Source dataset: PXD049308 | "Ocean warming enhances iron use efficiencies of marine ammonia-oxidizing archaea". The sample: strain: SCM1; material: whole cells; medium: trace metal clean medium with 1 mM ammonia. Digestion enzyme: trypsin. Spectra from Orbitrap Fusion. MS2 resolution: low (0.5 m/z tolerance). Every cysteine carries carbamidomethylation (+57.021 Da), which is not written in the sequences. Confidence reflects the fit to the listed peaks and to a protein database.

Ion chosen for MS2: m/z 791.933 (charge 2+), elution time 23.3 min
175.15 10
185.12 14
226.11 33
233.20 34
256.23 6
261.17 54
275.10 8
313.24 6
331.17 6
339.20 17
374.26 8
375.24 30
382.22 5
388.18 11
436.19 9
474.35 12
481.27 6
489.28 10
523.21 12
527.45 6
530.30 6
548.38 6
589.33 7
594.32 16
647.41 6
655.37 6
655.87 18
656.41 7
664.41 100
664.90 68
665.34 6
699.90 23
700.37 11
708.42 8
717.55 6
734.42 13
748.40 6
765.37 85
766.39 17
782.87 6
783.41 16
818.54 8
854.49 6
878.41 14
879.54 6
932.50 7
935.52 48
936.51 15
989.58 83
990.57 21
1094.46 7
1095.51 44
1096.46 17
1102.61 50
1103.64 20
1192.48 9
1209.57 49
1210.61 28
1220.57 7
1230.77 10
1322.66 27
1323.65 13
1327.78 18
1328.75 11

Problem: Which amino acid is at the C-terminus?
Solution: Arginine, R.

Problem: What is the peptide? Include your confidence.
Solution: IAAPQIGNTQDVSLR - 99%

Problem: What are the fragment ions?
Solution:
175.15  y(1)
185.12  b(2)
256.23  b(3)
375.24  y(3)
474.35  y(4)
481.27  b(5)
589.33  y(5)
594.32  b(6)
655.37  y(12)-H2O²⁺
664.41  y(12)²⁺
699.90  y(13)²⁺
717.55  y(6)
748.40  b(8)-NH3
765.37  b(8)
766.39  b(8)+i
782.87  prec-H2O²⁺
818.54  y(7)
932.50  y(8)
989.58  y(9)
990.57  y(9)+i
1102.61  y(10)
1103.64  y(10)+i
1230.77  y(11)
1327.78  y(12)
1328.75  y(12)+i

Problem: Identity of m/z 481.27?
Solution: That peak, m/z 481.27, is b(5): the first 5 residues (IAAPQ), charge 1+.